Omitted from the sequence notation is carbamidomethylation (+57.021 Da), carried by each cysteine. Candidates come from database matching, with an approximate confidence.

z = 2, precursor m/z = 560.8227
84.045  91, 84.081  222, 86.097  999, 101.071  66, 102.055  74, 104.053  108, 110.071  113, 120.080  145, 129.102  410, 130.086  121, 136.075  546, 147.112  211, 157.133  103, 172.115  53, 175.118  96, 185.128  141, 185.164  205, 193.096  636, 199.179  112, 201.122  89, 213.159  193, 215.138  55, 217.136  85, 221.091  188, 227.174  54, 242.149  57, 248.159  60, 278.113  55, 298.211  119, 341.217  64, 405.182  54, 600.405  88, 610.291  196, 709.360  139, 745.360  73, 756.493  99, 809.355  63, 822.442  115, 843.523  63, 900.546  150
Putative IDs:
* GYGSGVIQVLK | near certain
Modifications: none | Molecular formula: C51H85N13O15 | Error: +1.8 ppm | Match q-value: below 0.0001 | Source protein: ADP-ribosylhydrolase ARH3 (ADPRS, A0A671XLQ6) | Species: Sparus aurata | Neutral mass: 1119.631 Da
Explained peaks:
84.045  91 immonium Q-NH3, 84.081  222 immonium K-NH3, 86.097  999 immonium L/I, 101.071  66 immonium Q, 102.055  74 unknown, 104.053  108 unknown, 110.071  113 unknown, 120.080  145 unknown, 129.102  410 y1-H2O, 130.086  121 y1-NH3, 136.075  546 immonium Y, 147.112  211 y1, 157.133  103 unknown, 172.115  53 unknown, 175.118  96 unknown, 185.128  141 unknown, 185.164  205 int(VI-CO), 193.096  636 a2, 199.179  112 unknown, 201.122  89 unknown, 213.159  193 int(VI), 215.138  55 unknown, 217.136  85 unknown, 221.091  188 b2, 227.174  54 unknown, 242.149  57 int(IQ), 248.159  60 unknown, 278.113  55 b3, 298.211  119 unknown, 341.217  64 int(VIQ), 405.182  54 unknown, 600.405  88 y5, 610.291  196 unknown, 709.360  139 unknown, 745.360  73 unknown, 756.493  99 y7, 809.355  63 unknown, 822.442  115 unknown, 843.523  63 y8, 900.546  150 y9

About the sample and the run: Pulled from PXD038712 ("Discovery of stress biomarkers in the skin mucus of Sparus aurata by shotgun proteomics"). Taxon: Sparus aurata. Sample conditions: material: skin mucus; treatment: hypoxia. The digestion used trypsin. Acquired on Q Exactive.